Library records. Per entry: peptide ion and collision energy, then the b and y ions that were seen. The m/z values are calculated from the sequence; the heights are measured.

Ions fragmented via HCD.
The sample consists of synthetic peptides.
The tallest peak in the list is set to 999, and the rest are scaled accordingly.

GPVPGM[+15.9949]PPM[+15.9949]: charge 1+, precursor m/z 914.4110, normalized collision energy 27
263.11   30 (y2)
351.20   10 (b4)
360.16   999 (y3)
507.19   40 (y4)
555.26   250 (b6)
652.31   40 (b7)
661.27   769 (y6)
760.34   20 (y7)

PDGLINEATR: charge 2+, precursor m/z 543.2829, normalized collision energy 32
175.12   190 (y1)
213.09   380 (b2)
270.11   519 (b3)
276.17   170 (y2)
347.20   130 (y3)
383.19   420 (b4)
476.25   130 (y4)
496.28   100 (b5)
590.29   749 (y5)
703.37   999 (y6)
816.46   140 (y7)
873.48   879 (y8)
988.51   999 (y9)

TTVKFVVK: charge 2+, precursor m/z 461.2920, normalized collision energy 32
147.11   999 (y1)
203.10   545 (b2)
246.18   363 (y2)
345.25   182 (y3)
360.24   182 (y6^2)
410.77   363 (y7^2)
430.27   454 (b4)
492.32   363 (y4)
577.33   272 (b5)
620.41   772 (y5)
676.40   454 (b6)
719.48   908 (y6)
775.47   91 (b7)
820.53   182 (y7)

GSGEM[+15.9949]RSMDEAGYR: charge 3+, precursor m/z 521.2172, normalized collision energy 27
145.06   190 (b2)
175.12   50 (y1)
233.62   20 (y4^2)
331.12   20 (b4)
338.18   20 (y2)
355.66   20 (y6^2)
361.15   20 (b7^2)
395.20   340 (y3)
426.67   30 (b8^2)
466.24   400 (y4)
484.18   50 (b9^2)
542.75   100 (y9^2)
548.71   30 (b10^2)
595.28   260 (y5)
616.26   410 (y10^2)
680.78   190 (y11^2)
709.30   999 (y12^2)
710.31   519 (y6)
721.29   30 (b7)
752.81   20 (y13^2)
841.35   30 (y7)
852.33   30 (b8)
928.38   20 (y8)
967.36   20 (b9)
1096.40   10 (b10)

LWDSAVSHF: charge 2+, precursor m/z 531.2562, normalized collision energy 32
166.09   559 (y1)
300.17   270 (b2)
303.15   380 (y2)
390.18   410 (y3)
415.20   30 (b3)
489.25   130 (y4)
560.28   110 (y5)
647.31   250 (y6)
762.34   999 (y7)
896.43   180 (b8)
948.42   300 (y8)

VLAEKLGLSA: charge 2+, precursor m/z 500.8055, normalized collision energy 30
177.09   160 (y2)
213.16   480 (b2)
284.20   50 (b3)
394.73   10 (y8^2)
413.24   10 (b4)
451.27   40 (y9^2)
460.28   40 (y5)
541.33   30 (b5)
588.37   100 (y6)
654.42   20 (b6)
711.44   20 (b7)
717.41   170 (y7)
788.45   999 (y8)
824.52   40 (b8)
901.54   150 (y9)

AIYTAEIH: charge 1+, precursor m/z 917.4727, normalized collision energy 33
156.08   999 (y1)
185.13   200 (b2)
269.16   629 (y2)
348.19   200 (b3)
398.20   220 (y3)
449.24   260 (b4)
469.24   240 (y4)
520.28   210 (b5)
570.29   150 (y5)
649.32   430 (b6)
733.35   130 (y6)
762.40   50 (b7)

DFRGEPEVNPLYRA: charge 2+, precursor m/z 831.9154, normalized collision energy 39
246.16   130 (y2)
263.10   160 (b2)
409.22   130 (y3)
416.19   100 (b7^2)
419.20   230 (b3)
465.72   120 (b8^2)
476.23   60 (b4)
522.30   30 (y4)
522.74   110 (b9^2)
529.79   50 (y9^2)
571.27   50 (b10^2)
605.27   390 (b5)
619.36   330 (y5)
700.87   70 (y12^2)
702.32   20 (b6)
733.40   210 (y6)
774.40   999 (y13^2)
787.39   80 (b13^2)
831.36   460 (b7)
930.43   210 (b8)
961.51   80 (y8)
1044.47   500 (b9)
1058.56   779 (y9)
1141.53   20 (b10)
1187.61   60 (y10)
1244.63   240 (y11)
1254.61   40 (b11)

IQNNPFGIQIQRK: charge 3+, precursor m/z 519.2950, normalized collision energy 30
147.11   80 (y1)
242.15   370 (b2)
272.68   10 (y4^2)
303.21   50 (y2)
336.71   20 (y5^2)
356.19   50 (b3)
393.25   40 (y6^2)
421.76   60 (y7^2)
431.27   130 (y3)
470.24   100 (b4)
495.30   70 (y8^2)
543.82   989 (y9^2)
567.29   20 (b5)
600.85   240 (y10^2)
657.87   999 (y11^2)
672.42   330 (y5)
721.90   430 (y12^2)
771.38   60 (b7)
785.50   80 (y6)
842.52   340 (y7)
989.59   90 (y8)
1086.64   260 (y9)

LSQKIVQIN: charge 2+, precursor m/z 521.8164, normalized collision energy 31
133.06   999 (y1)
201.12   310 (b2)
246.14   450 (y2)
329.18   40 (b3)
335.22   30 (b6^2)
374.20   100 (y3)
399.25   300 (b7^2)
421.76   10 (y7^2)
455.79   30 (b8^2)
457.28   170 (b4)
473.27   30 (y4)
570.36   270 (b5)
586.36   10 (y5)
669.43   310 (b6)
714.45   90 (y6)
797.49   839 (b7)
842.51   100 (y7)
910.57   240 (b8)
929.54   160 (y8)

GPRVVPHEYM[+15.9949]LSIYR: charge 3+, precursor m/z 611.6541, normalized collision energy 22
175.12   70 (y1)
303.69   100 (b6^2)
338.18   50 (y2)
372.22   679 (b7^2)
436.74   999 (b8^2)
451.27   50 (y3)
481.24   90 (y7^2)
509.32   210 (b5)
518.27   380 (b9^2)
538.30   260 (y4)
545.77   120 (y8^2)
591.79   360 (b10^2)
648.33   220 (b11^2)
651.38   280 (y5)
662.82   190 (y10^2)
691.85   60 (b12^2)
743.43   210 (b7)
748.39   70 (b13^2)
798.42   220 (y6)
829.92   100 (b14^2)
872.47   40 (b8)
961.48   400 (y7)
1090.52   270 (y8)

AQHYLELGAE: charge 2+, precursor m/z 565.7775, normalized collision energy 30
148.06   999 (y1)
219.10   390 (y2)
276.12   150 (y3)
337.16   170 (b3)
371.68   20 (b6^2)
389.20   80 (y4)
428.22   40 (b7^2)
456.73   90 (b8^2)
492.25   30 (b9^2)
500.23   230 (b4)
518.25   20 (y5)
613.31   180 (b5)
742.35   390 (b6)
855.44   190 (b7)
912.46   450 (b8)
931.45   20 (y8)
983.49   200 (b9)

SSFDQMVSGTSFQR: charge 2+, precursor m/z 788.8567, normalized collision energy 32
175.07   80 (b2)
175.12   100 (y1)
303.18   50 (y2)
322.14   30 (b3)
437.17   100 (b4)
450.25   50 (y3)
537.28   100 (y4)
565.23   70 (b5)
638.33   70 (y5)
695.35   320 (y6)
696.27   50 (b6)
782.38   999 (y7)
795.33   20 (b7)
881.45   639 (y8)
1012.49   380 (y9)
1140.55   120 (y10)
1255.57   120 (y11)
1402.64   10 (y12)